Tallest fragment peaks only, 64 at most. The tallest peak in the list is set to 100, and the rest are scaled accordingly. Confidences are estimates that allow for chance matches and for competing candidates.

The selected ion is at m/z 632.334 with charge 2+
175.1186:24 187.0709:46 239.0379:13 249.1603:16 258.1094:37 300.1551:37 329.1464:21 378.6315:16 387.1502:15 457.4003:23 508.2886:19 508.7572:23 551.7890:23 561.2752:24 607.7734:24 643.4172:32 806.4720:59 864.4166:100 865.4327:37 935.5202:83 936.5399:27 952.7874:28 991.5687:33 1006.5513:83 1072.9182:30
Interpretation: DAAAEYAQLLAK
ID confidence: very likely
Mods: none
Molecular formula: C56H90N14O19
Calculated mass: 1262.6507 Da
Bond coverage: 5 of 11
Source protein: Small ribosomal subunit protein eS6 (RPS6A, A0A1D8PL99)
Location: 203-214
Measured neutral mass: 1262.653 Da
Assignments:
175.1186 24 ?
187.0709 46 b2
239.0379 13 ?
249.1603 16 ?
258.1094 37 b3
300.1551 37 ?
329.1464 21 b4
378.6315 16 ?
387.1502 15 ?
457.4003 23 ?
508.2886 19 ?
508.7572 23 ?
551.7890 23 ?
561.2752 24 ?
607.7734 24 ?
643.4172 32 y6
806.4720 59 y7
864.4166 100 ?
865.4327 37 ?
935.5202 83 y8
936.5399 27 ?
952.7874 28 ?
991.5687 33 ?
1006.5513 83 y9
1072.9182 30 ?

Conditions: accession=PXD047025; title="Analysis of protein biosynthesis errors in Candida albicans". The analysed material came from Candida albicans. Experimental condition: strain: T0; genotype: wild type; material: cells; medium: YPD; time: exponential phase (OD 1.0-1.5). Digestion was done with trypsin. Mass spectrometer used: Q Exactive.